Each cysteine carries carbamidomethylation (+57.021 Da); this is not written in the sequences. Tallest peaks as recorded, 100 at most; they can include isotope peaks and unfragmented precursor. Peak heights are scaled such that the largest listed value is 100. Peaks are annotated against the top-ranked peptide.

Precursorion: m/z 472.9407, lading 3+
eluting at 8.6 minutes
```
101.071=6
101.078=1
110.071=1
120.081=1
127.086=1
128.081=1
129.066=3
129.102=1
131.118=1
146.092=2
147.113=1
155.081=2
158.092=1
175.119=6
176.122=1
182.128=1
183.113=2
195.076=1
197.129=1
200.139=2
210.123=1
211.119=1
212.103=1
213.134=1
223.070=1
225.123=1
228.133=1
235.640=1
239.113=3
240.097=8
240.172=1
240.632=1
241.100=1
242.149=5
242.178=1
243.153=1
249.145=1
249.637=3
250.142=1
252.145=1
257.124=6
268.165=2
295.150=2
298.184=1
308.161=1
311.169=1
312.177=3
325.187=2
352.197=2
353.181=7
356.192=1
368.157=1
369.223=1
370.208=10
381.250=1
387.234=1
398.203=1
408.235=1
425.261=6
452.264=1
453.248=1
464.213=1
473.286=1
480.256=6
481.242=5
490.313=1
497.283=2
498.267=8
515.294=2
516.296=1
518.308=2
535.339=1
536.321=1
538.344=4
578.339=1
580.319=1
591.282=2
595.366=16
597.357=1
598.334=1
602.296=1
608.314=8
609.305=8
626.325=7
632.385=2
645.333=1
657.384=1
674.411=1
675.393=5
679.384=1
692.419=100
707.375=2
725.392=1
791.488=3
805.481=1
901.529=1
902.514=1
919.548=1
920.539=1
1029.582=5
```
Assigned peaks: a1 = 101.071, imm H = 110.071, internal PG-CO = 127.086, internal PG = 155.081, y1-NH3 = 158.092, y1 = 175.119, y1 isotope = 176.122, internal VP = 197.129, internal QV-CO = 200.139, y3++ = 213.134, internal QV = 228.133, b2-H2O = 239.113, b2-NH3 = 240.097, b2-NH3 isotope = 241.100, internal QL = 242.149, internal QL isotope = 243.153, b2 = 257.124, internal PGL = 268.165, y2-NH3 = 295.150, y5++ = 298.184, y2 = 312.177, internal QVP = 325.187, b3-H2O = 352.197, b3-NH3 = 353.181, internal QQV = 356.192, b3 = 370.208, internal PGLL = 381.250, y3-NH3 = 408.235, y3 = 425.261, internal QQVP = 453.248, b4-H2O = 480.256, b4-NH3 = 481.242, b4 = 498.267, internal PGLLH = 518.308, y4 = 538.344, y5-NH3 = 578.339, y5 = 595.366, a5 = 598.334, b5-H2O = 608.314, b5 = 626.325, y6-NH3 = 675.393, y6 = 692.419, b6 = 725.392, y7 = 791.488, y8-NH3 = 902.514, y8 = 919.548
Potential peptides:
- QQLQQVPGLLHR (confidence 99%)
Calculated mass: 1415.7997 Da; Cleavages seen: 10 of 11; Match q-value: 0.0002; Measured neutral mass: 1415.800 Da

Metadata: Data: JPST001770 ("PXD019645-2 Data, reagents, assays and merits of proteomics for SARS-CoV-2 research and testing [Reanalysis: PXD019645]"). The peptides result from digestion with trypsin. Instrument: Orbitrap Fusion Lumos.